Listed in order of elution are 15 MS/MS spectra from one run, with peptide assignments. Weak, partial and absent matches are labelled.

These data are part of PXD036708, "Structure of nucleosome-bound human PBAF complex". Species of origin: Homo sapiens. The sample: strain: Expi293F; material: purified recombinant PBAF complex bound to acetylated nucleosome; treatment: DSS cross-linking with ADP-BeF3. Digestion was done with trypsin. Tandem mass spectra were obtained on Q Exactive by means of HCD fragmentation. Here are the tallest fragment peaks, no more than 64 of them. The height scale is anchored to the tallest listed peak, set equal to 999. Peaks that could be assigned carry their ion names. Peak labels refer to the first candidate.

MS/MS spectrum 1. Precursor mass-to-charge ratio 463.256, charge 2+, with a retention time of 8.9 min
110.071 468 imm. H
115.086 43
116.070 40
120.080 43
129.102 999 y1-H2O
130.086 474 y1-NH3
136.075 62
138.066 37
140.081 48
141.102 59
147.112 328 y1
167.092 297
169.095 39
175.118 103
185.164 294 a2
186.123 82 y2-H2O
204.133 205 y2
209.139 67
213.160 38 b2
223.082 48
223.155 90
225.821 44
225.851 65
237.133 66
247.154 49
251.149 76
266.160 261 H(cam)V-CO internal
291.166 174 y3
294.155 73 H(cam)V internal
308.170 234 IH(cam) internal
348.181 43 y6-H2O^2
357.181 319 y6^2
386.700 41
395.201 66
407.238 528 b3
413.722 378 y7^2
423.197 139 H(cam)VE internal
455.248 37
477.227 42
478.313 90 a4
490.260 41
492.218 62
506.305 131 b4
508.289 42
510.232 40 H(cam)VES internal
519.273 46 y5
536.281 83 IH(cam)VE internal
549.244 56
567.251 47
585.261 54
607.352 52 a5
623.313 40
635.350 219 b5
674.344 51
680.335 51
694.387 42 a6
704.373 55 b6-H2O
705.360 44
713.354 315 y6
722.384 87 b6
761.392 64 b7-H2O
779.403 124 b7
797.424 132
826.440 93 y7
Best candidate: VIH(cam)VESGK
Confidence in the match: 0.75
Other possibilities: none close

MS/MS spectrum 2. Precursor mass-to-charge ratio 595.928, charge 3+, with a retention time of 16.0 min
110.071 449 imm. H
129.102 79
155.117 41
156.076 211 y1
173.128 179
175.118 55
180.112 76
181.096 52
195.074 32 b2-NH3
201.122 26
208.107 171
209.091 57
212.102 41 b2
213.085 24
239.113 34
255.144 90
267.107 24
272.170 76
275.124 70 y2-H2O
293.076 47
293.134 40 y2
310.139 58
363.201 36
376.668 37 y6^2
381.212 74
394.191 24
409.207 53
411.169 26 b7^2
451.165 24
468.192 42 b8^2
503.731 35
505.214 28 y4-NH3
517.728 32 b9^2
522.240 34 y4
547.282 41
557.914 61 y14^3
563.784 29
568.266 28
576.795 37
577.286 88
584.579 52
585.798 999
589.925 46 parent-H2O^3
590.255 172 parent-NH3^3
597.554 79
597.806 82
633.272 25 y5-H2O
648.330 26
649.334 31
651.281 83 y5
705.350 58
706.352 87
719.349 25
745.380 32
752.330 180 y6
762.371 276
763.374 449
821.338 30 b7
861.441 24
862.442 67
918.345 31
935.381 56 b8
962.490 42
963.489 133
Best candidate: NPDLHEDNVTEQTHH
Confidence in the match: 0.99
Other possibilities: none close

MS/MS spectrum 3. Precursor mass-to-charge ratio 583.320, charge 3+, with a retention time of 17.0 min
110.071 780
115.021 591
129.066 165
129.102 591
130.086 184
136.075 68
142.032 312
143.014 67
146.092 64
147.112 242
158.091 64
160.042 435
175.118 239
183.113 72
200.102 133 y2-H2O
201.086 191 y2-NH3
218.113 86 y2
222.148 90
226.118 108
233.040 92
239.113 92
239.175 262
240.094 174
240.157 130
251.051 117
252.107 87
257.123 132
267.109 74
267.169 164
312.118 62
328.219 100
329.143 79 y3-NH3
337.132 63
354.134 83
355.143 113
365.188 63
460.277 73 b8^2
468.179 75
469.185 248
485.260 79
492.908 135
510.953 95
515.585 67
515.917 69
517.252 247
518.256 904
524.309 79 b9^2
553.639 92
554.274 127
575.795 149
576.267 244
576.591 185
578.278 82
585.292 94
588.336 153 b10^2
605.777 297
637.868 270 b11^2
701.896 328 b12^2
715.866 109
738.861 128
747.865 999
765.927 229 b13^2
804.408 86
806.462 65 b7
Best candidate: KRPAPQQIQQVQQQA
Confidence in the match: 0.90
Other possibilities: none close

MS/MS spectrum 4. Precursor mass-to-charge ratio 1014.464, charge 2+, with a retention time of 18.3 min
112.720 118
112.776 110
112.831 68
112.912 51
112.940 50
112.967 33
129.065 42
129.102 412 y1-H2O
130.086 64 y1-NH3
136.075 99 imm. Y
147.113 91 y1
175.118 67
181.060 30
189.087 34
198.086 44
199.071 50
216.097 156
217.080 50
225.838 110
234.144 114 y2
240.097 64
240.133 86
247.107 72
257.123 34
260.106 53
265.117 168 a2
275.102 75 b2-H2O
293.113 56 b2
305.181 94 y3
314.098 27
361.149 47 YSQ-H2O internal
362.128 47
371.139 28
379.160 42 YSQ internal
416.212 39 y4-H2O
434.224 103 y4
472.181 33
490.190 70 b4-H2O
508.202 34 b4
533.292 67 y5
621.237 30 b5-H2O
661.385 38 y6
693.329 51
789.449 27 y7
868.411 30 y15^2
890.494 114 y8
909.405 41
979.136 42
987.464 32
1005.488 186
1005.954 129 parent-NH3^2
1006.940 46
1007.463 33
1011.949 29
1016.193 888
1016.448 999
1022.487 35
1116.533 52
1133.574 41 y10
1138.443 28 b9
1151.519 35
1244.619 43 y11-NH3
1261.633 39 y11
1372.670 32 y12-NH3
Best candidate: EYSQMQQQN(deam)TQKVEASK
Confidence in the match: 0.90
Other possibilities: EYSQMQQQ(deam)NTQKVEASK (confidence 0.05)
The peaks do not settle the modification site.

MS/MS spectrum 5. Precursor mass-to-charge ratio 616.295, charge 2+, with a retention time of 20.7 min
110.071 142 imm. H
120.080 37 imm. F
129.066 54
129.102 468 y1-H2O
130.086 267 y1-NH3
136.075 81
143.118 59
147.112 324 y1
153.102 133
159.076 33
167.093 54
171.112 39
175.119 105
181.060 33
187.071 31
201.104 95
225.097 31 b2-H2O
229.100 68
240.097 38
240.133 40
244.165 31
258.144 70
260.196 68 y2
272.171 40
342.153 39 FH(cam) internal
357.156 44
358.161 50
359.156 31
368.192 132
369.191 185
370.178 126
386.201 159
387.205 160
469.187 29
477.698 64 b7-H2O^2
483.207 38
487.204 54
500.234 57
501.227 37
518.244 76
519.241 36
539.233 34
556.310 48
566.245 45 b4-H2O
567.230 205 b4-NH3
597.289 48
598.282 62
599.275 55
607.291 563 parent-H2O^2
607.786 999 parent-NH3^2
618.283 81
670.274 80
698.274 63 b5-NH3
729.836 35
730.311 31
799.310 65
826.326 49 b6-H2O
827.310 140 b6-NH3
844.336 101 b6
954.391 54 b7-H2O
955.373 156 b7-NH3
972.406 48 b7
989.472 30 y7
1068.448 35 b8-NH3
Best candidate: QNFH(cam)MEQLK
Confidence in the match: 0.70
Other possibilities: none close

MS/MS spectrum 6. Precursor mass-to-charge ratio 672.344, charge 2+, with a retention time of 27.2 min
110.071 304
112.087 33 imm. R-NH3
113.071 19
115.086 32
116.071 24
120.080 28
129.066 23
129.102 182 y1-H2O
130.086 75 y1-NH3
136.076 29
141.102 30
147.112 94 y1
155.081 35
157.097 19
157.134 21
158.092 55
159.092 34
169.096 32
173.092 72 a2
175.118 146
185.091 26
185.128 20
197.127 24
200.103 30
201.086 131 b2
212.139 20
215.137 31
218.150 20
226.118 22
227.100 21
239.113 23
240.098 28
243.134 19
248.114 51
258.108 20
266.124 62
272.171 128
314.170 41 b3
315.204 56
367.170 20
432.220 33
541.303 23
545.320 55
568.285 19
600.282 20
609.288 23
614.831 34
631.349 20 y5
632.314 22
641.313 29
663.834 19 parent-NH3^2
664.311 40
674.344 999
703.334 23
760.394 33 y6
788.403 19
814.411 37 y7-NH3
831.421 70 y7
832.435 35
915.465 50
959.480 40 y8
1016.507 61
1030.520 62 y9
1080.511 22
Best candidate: AEIAQAEEQARK
Confidence in the match: 0.99
Other possibilities: none close

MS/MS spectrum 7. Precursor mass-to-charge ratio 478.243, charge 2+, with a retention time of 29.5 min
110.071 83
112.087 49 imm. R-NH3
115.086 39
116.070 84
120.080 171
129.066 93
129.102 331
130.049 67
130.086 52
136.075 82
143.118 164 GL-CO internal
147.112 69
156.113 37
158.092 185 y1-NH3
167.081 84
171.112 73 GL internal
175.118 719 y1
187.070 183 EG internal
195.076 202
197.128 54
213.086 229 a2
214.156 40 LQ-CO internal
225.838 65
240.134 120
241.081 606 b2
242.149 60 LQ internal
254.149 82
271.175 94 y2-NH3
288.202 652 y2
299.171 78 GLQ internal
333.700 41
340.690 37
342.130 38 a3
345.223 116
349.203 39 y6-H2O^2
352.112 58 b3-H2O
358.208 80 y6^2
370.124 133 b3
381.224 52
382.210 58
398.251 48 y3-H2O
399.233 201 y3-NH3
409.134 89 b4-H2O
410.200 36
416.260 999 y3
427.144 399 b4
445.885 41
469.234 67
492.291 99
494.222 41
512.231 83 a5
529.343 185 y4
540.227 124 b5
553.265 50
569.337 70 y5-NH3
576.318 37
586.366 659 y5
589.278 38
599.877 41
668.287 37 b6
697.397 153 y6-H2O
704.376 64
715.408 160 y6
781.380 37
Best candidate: EE(-h2o)EGLQLR
Confidence in the match: 0.30
Other possibilities: EE(-h2o)EGIQLR (confidence 0.30); E(-h2o)EEGLQLR (confidence 0.20)

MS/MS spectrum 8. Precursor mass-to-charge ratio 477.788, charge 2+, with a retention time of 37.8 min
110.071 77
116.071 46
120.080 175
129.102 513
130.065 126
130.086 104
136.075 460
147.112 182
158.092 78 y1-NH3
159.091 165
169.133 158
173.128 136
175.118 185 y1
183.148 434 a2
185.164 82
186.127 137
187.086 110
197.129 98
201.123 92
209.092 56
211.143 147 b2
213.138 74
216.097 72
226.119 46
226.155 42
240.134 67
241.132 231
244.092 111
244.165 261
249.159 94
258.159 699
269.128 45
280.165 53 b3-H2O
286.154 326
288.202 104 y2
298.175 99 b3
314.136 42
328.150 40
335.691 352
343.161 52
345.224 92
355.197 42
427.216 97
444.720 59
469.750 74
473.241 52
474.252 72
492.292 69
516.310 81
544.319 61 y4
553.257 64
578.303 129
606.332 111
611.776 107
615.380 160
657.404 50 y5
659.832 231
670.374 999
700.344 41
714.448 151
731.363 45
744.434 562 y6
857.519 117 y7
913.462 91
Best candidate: PISLQQIR
Confidence in the match: 0.99
Other possibilities: none close

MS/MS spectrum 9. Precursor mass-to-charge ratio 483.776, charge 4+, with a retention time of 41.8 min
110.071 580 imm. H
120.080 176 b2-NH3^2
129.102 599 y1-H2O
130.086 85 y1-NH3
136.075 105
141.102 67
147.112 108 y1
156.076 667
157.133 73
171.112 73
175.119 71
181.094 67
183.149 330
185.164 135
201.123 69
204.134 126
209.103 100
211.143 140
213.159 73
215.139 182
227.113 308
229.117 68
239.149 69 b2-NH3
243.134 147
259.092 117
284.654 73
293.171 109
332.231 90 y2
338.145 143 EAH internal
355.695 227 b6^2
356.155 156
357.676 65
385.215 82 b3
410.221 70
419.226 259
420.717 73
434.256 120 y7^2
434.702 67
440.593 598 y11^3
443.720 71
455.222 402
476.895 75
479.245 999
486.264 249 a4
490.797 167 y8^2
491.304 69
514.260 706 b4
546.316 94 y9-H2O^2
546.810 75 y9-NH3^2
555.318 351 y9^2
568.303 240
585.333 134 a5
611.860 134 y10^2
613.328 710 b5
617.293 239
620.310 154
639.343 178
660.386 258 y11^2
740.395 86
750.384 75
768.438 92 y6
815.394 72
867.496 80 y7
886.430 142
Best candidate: VREEVPLELVEAHVK(cam)K
Confidence in the match: 0.60
Other possibilities: VREEVPLELVEAH(cam)VKK (confidence 0.10)
The peaks do not settle the modification site.

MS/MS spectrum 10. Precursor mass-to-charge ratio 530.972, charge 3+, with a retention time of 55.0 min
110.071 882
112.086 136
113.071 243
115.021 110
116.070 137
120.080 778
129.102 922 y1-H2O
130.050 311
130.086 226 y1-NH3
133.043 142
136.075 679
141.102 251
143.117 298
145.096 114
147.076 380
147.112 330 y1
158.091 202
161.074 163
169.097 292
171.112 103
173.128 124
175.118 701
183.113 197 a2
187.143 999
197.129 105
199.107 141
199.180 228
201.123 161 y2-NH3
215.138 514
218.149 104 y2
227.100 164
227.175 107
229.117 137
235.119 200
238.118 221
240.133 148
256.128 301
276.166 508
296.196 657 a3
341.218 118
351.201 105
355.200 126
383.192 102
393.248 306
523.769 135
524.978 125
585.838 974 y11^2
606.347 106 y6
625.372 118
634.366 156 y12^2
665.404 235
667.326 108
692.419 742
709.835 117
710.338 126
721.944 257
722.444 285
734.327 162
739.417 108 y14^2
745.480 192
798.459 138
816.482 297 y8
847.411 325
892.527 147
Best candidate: LD(-h2o)LPPEKPLTSSLAK
Confidence in the match: 0.60
Other possibilities: none close

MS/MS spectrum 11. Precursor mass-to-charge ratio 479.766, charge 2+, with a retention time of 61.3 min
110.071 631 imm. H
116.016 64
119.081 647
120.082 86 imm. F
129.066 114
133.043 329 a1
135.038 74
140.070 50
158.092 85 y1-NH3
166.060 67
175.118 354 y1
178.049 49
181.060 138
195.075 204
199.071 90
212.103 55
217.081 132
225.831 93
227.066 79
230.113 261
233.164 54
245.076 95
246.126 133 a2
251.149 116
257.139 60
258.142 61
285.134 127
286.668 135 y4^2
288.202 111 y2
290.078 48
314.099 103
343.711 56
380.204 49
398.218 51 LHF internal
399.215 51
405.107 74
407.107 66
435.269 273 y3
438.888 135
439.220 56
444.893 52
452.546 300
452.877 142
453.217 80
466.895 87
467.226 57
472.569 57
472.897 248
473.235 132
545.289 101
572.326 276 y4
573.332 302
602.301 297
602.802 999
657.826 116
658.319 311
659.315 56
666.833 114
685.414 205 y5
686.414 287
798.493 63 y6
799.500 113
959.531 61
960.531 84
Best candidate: C(cam)ILHFLR
Confidence in the match: 0.99
Other possibilities: none close

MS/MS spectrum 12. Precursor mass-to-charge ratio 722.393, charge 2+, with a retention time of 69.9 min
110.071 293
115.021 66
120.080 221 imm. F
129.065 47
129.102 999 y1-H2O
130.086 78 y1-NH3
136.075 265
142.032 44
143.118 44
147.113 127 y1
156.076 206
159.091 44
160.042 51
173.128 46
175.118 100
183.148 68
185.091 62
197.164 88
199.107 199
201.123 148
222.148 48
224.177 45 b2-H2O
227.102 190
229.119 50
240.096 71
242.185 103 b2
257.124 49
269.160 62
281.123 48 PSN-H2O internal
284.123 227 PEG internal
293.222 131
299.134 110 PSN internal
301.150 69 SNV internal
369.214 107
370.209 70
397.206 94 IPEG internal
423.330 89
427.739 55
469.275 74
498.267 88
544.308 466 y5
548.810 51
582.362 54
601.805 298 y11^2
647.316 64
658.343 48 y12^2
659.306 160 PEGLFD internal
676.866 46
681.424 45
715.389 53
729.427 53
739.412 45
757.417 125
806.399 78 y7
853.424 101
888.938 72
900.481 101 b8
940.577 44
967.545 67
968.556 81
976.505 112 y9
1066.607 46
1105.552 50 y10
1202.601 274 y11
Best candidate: KIPEGLFDPSNVK
Confidence in the match: 0.99
Other possibilities: none close

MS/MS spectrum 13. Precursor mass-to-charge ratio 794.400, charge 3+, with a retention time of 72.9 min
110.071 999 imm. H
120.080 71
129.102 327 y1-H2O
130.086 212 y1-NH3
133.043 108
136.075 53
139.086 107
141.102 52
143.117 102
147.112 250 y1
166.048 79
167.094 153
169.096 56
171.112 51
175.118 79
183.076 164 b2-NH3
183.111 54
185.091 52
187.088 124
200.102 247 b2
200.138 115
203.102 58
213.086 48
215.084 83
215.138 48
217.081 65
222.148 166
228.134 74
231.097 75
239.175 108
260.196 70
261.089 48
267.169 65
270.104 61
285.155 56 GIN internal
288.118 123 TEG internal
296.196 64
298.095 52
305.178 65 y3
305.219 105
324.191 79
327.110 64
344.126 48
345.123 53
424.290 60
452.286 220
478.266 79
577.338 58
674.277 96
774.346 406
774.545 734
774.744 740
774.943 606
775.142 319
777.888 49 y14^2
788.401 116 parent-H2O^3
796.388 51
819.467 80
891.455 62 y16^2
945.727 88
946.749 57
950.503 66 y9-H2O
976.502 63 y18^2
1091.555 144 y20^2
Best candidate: AQTEGINISEE(cam)ALNHLGEIGTK
Confidence in the match: 0.10
Other possibilities: AQTEGINISE(cam)EALNHLGEIGTK (confidence 0.10); AQTEGINISEEALNH(cam)LGEIGTK (confidence 0.10)
The peaks do not settle the modification site.

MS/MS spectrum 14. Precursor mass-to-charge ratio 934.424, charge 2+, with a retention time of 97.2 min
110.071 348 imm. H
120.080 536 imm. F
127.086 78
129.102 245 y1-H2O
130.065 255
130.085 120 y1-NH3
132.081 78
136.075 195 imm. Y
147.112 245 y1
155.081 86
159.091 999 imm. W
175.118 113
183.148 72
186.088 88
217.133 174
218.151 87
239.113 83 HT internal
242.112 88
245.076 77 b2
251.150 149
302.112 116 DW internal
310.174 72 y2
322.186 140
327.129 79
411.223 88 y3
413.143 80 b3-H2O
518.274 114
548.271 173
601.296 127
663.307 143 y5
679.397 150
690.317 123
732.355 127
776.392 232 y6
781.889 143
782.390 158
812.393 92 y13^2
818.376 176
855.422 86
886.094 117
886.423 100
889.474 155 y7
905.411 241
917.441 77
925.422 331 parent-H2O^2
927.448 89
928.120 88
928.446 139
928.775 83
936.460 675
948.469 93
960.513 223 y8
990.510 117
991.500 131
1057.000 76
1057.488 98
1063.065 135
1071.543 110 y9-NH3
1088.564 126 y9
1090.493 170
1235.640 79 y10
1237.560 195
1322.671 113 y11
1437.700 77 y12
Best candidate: EDWDSFQAILDHTYK
Confidence in the match: 0.99
Other possibilities: none close

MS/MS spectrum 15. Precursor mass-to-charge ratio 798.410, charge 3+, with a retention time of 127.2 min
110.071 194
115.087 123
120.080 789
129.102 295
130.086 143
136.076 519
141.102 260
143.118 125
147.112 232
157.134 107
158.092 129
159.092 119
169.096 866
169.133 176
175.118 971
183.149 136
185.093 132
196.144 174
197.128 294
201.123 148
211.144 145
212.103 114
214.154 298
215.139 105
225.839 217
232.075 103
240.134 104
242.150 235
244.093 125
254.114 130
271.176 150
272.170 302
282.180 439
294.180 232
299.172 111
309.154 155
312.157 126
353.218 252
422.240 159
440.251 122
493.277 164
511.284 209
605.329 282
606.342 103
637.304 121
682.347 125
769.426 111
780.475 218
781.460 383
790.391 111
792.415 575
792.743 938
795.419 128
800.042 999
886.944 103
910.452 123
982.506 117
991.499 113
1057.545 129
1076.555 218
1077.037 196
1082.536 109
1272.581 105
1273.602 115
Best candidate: no peptide assigned